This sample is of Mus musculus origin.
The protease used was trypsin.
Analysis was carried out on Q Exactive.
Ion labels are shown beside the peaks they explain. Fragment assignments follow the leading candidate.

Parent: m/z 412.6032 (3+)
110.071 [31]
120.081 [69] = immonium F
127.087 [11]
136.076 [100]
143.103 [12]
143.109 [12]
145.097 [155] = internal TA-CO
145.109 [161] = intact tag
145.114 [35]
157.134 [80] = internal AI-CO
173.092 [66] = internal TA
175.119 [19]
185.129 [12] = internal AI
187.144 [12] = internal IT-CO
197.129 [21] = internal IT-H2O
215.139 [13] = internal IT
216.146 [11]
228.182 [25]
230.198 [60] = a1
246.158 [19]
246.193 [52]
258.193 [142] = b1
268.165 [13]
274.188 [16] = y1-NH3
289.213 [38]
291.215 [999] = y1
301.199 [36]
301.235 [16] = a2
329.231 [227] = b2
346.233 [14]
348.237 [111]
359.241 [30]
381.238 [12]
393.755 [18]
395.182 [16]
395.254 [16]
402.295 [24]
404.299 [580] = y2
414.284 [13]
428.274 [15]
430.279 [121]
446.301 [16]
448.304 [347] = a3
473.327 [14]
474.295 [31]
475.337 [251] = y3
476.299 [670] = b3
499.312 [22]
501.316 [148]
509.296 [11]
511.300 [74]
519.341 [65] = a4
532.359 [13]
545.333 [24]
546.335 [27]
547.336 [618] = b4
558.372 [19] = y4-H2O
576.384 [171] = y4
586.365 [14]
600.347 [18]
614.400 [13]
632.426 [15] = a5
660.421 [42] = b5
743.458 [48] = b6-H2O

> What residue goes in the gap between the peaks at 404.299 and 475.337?
The separation is 71.038, consistent with alanine (A) at residue mass 71.037.

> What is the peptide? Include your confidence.
[iTRAQ4plex]-IAFAITAIK[iTRAQ4plex] [0.99]

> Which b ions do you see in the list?
b1, b2, b3, b4 and b5.

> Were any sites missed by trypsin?
No missed sites.